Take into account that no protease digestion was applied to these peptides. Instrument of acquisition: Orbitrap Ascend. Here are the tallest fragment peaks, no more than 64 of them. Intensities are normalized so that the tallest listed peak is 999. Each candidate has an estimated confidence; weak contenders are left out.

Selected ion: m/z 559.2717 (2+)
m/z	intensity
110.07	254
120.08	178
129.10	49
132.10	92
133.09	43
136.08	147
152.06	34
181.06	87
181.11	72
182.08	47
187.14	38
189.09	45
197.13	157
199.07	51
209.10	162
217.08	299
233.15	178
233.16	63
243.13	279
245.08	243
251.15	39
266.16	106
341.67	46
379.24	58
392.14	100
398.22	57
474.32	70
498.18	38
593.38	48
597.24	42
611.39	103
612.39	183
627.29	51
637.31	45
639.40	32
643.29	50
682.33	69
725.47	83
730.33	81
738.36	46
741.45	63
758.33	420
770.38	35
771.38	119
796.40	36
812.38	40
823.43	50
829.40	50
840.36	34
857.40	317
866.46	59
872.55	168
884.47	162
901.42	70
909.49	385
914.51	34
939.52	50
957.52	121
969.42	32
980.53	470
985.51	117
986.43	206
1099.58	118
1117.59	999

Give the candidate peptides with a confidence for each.
FLHDNMVEI [0.99]

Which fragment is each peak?
imm(H)	110.07
imm(F)	120.08
y1	132.10
a2	233.16
y2-18	243.13
b3	398.22
int(HDNM)	498.18
b5	627.29
a6	730.33
b6	758.33
a7	829.40
b7-17	840.36
b7	857.40
b8-17	969.42
b8	986.43
Probably mixed in: DEFIHKITL [z=2] - y2 233.15, b2 245.08, b3 392.14, y4 474.32, y5 611.39, b6 770.38